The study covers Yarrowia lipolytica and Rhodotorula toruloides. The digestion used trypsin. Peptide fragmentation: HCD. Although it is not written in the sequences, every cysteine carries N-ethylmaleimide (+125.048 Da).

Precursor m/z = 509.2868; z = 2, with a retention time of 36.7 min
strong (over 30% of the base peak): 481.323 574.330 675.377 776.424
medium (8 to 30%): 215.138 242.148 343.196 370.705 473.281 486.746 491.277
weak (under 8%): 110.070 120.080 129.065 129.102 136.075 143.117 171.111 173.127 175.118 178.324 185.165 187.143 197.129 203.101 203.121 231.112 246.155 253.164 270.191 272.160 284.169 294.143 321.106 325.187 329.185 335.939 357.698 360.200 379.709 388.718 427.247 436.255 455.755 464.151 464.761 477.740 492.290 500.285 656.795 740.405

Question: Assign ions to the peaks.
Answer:
- 175.12: y1 +R
- 246.16: y2 +A
- 360.20: y3 +N
- 473.28: y4 +L
- 574.33: y5 +T
- 675.38: y6 +T
- 776.42: y7 +T
- 388.72: y7++
- 129.07: b2 +AG
- 242.15: b3 +I
- 343.20: b4 +T
- 329.19: y6-H2O++
- 379.71: y7-H2O++
- 436.26: y8-H2O++
- 464.76: y9-H2O++
- 325.19: b4-H2O
- 500.29: precursor-H2O++
- 143.12: int. GI-CO
- 171.11: int. GI
- 187.14: int. IT-CO
- 197.13: int. IT-H2O
- 203.10: int. TT
- 215.14: int. IT
- 272.16: int. GIT

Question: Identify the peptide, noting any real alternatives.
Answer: AGITTTLNAR - 99%

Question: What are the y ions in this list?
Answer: y1, y2, y3, y4, y5, y6 and y7.

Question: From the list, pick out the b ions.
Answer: b2, b3 and b4.

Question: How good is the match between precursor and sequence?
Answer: The deviation from the calculated m/z of 509.2880 is -2.4 ppm.

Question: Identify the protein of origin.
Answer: DNA replication licensing factor MCM7 (FGENESH: predicted gene_7.214, A0A0K3CGA6, Rhodotorula toruloides), residues 503 to 512 (other genes whose proteins hold it: 1).